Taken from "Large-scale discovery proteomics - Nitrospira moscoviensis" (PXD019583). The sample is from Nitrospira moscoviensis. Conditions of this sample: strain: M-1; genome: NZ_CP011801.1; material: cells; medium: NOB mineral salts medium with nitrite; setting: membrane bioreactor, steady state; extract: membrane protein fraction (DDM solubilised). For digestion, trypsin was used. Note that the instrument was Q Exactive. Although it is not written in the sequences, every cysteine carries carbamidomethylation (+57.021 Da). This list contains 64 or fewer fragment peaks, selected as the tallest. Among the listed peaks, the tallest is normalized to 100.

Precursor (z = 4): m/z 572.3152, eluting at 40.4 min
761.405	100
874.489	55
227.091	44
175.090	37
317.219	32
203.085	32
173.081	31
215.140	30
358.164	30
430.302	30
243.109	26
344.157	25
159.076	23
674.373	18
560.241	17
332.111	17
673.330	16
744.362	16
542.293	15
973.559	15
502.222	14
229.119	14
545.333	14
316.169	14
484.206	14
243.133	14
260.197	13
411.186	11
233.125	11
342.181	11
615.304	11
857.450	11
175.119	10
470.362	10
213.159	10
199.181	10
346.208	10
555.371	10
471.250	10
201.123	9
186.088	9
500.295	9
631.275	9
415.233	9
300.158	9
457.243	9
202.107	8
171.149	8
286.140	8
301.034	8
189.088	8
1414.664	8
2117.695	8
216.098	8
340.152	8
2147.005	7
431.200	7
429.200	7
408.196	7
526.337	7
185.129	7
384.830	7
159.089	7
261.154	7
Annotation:
  761.405 y7
  874.489 y8
  175.090 a2
  317.219 y3
  203.085 b2
  215.140 internal-LT
  358.164 internal-LED
  430.302 y4
  243.109 internal-GGQ
  344.157 internal-TGGQ
  159.076 internal-TG
  674.373 y6
  560.241 b5
  332.111 internal-SED
  673.330 b6
  744.362 b7
  973.559 y9
  229.119 internal-DI
  545.333 y5
  316.169 b3
  243.133 internal-LE
  260.197 y2
  342.181 internal-GGQV
  857.450 b8
  213.159 internal-VI
  201.123 internal-IS
  186.088 internal-GQ
  300.158 internal-DIA
  286.140 internal-DLG
  216.098 internal-TGG
  340.152 internal-LED-H2O
  429.200 internal-EDIA
  185.129 internal-IA
Ranked matches:
* AMLEDIAILTGGQVISEDLGIK [99%]
Modified residues: none; Molecular formula: C100H172N24O34S; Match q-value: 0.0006; Taxon: Nitrospira moscoviensis; Residues the ladder does not order: A1-M2, E4-D5, L9-Q13, I21-K22